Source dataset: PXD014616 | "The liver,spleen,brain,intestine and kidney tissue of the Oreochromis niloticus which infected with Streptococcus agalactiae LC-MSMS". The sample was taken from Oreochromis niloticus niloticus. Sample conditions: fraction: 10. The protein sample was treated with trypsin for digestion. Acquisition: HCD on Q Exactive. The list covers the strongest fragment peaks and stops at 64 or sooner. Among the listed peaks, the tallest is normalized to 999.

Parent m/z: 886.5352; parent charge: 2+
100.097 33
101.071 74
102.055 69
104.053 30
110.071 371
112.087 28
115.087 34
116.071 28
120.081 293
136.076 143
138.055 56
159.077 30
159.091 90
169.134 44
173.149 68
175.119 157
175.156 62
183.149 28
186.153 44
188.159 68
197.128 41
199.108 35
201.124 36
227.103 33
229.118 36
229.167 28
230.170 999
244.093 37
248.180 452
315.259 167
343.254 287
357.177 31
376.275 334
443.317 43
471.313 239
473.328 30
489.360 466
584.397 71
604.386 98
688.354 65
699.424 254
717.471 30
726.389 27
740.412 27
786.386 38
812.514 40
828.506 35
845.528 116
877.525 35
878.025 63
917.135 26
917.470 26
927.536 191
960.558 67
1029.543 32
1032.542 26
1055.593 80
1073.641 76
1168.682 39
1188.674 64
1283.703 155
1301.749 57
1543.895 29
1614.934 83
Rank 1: (tmt)-LQLDLDQIDLK(tmt)
Certainty: confident
Precursor mass error: +3.5 ppm; Protein match: Extended synaptotagmin 1 (ESYT1, I3K2H1); Taxon: Oreochromis niloticus
Labelled peaks:
100.097 33 n/a
101.071 74 immonium Q
102.055 69 n/a
104.053 30 n/a
110.071 371 n/a
112.087 28 n/a
115.087 34 n/a
116.071 28 n/a
120.081 293 n/a
136.076 143 n/a
138.055 56 n/a
159.077 30 n/a
159.091 90 n/a
169.134 44 n/a
173.149 68 n/a
175.119 157 n/a
175.156 62 n/a
183.149 28 n/a
186.153 44 n/a
188.159 68 n/a
197.128 41 n/a
199.108 35 n/a
201.124 36 int LD-CO
227.103 33 n/a
229.118 36 int LD
229.167 28 n/a
230.170 999 intact tag
244.093 37 int DQ
248.180 452 n/a
315.259 167 a1
343.254 287 b1
357.177 31 int QLD
376.275 334 y1
443.317 43 a2
471.313 239 b2
473.328 30 n/a
489.360 466 y2
584.397 71 b3
604.386 98 y3
688.354 65 n/a
699.424 254 b4
717.471 30 y4
726.389 27 n/a
740.412 27 n/a
786.386 38 n/a
812.514 40 b5
828.506 35 y5-NH3
845.528 116 y5
877.525 35 prec-H2O++
878.025 63 prec-NH3++
917.135 26 n/a
917.470 26 n/a
927.536 191 b6
960.558 67 y6
1029.543 32 n/a
1032.542 26 n/a
1055.593 80 b7
1073.641 76 y7
1168.682 39 b8
1188.674 64 y8
1283.703 155 b9
1301.749 57 y9
1543.895 29 n/a
1614.934 83 n/a